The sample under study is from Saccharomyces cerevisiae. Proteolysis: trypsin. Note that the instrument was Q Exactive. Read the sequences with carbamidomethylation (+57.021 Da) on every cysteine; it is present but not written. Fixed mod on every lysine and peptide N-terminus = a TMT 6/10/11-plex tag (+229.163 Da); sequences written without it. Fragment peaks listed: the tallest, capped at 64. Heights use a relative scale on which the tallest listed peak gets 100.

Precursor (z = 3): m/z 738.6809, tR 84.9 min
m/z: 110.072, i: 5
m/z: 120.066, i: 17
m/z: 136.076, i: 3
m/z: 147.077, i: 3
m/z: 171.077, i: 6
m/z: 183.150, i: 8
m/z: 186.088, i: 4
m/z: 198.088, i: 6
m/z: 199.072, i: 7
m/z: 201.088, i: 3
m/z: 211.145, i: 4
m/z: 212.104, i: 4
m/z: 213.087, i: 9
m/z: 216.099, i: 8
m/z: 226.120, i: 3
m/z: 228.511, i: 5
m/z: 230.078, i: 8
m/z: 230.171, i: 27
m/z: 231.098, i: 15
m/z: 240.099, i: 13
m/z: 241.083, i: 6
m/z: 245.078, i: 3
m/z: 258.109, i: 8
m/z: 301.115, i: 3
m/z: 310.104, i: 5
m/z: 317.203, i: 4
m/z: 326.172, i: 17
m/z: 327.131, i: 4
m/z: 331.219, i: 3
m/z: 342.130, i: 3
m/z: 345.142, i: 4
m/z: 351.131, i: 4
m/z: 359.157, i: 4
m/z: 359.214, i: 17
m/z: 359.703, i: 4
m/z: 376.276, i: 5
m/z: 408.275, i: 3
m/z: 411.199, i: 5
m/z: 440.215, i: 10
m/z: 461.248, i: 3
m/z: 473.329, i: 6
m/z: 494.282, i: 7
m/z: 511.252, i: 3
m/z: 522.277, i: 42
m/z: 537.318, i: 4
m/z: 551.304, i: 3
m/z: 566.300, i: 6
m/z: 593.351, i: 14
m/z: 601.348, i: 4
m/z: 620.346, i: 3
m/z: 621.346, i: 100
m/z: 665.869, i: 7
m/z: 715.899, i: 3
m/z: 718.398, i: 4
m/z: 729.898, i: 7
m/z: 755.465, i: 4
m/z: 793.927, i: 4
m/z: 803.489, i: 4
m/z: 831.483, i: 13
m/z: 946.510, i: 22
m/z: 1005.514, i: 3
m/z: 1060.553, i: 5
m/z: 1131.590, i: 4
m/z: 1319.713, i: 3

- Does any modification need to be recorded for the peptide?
  The answer is no.

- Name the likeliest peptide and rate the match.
  - EYVPLDNAEQSTSSSQET, 99%

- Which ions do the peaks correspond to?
  y1+ at 120.066, imm(Y) at 136.076, PL-CO internal at 183.150, NA internal at 186.088, QS-H2O internal at 198.088, AE internal at 201.088, PL internal at 211.145, QS internal at 216.099, DN internal at 230.078, intact tag at 230.171, y2-H2O+ at 231.098, EQ-H2O internal at 240.099, EQ internal at 258.109, DNA internal at 301.115, PLD internal at 326.172, EQS-H2O internal at 327.131, a1+ at 331.219, EQS internal at 345.142, y3-H2O+ at 359.157, b1+ at 359.214, PLDN internal at 440.215, a2+ at 494.282, PLDNA internal at 511.252, b2+ at 522.277, a3+ at 593.351, b3+ at 621.346, b4+ at 718.398, a5+ at 803.489, b5+ at 831.483, b6+ at 946.510, b7+ at 1060.553, b8+ at 1131.590